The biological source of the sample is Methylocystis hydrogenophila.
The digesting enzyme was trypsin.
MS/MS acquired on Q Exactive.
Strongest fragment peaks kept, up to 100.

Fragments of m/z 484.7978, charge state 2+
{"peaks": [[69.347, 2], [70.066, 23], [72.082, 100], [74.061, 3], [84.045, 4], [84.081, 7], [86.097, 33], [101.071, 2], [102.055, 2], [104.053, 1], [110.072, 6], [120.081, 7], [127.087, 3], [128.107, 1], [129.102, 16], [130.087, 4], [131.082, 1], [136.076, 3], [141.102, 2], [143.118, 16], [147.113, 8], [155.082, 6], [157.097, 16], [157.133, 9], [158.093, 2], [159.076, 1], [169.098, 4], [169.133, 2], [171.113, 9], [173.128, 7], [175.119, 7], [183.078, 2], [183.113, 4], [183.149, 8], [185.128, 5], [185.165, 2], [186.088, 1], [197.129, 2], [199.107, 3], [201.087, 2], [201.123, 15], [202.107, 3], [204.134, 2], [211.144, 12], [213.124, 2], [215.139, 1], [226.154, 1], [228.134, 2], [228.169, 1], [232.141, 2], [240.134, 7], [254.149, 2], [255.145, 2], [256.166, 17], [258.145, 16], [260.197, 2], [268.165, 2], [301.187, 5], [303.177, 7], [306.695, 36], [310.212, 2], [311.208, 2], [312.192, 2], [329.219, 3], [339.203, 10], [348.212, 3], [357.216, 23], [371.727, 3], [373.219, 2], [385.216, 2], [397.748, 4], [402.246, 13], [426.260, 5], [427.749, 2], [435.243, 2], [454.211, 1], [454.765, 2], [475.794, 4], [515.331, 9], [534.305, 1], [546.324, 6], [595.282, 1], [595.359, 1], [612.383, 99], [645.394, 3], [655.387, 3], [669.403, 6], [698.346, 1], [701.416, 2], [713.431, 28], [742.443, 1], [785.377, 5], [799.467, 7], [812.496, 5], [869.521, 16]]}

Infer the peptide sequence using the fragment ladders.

At charge 2+, a precursor m/z of 484.7978 gives a neutral mass of 967.581 Da.

y ions read from the C-terminal end; the starting point is water plus a proton (19.018):
y1 175.119: +156.101 = R
y3 402.246: +227.127 = a gap (could be A + R, or L/I + N, or Q + V, in either order)
y4 515.331: +113.085 = L/I
y5 612.383: +97.052 = P
y6 713.431: +101.048 = T
y7 812.496: +99.065 = V
y8 869.521: +57.025 = G
Gap between the last y ion and the whole peptide (MH+): 99.07 = V

b series, N-terminal end first, starting from the mass of a proton (1.007):
b ion 157.097: +156.090 = a gap (could be R, or G + V, in either order)
b ion 256.166: +99.069 = V
b ion 357.216: +101.050 = T

These singly charged ions give only part of the sequence: VGVTPL[gap 227.127]R. Any L could be I.

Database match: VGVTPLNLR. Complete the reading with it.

NL weighs 227.127, for the gap of 227.127.
The whole peptide comes to 967.581 Da, against 967.581 measured.

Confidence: 99%
Fragment annotation:
immonium V	72.082
y5	612.383
y5²⁺	306.695
immonium L/I	86.097
y6	713.431
b4	357.216
immonium P	70.066
b3	256.166
a2	129.102
y8	869.521
b2	157.097
int(GVT)	258.145
int(VT)	201.123
y3	402.246
int(PL)	211.144
b4-H2O	339.203
y4	515.331
int(TP-CO)	171.113
int(PL-CO)	183.149
int(VT-CO)	173.128
y1	175.119
int(GVT-H2O)	240.134
y7	812.496
y8-H2O²⁺	426.260
y7-H2O²⁺	397.748
precursor-H2O²⁺	475.794
int(VT-H2O)	183.113
immonium T	74.061
y6-H2O²⁺	348.212
a4	329.219
int(TP)	199.107
int(TPL)	312.192
int(LN)	228.134
y3-NH3	385.216
y1-NH3	158.093
y5-NH3	595.359
a3	228.169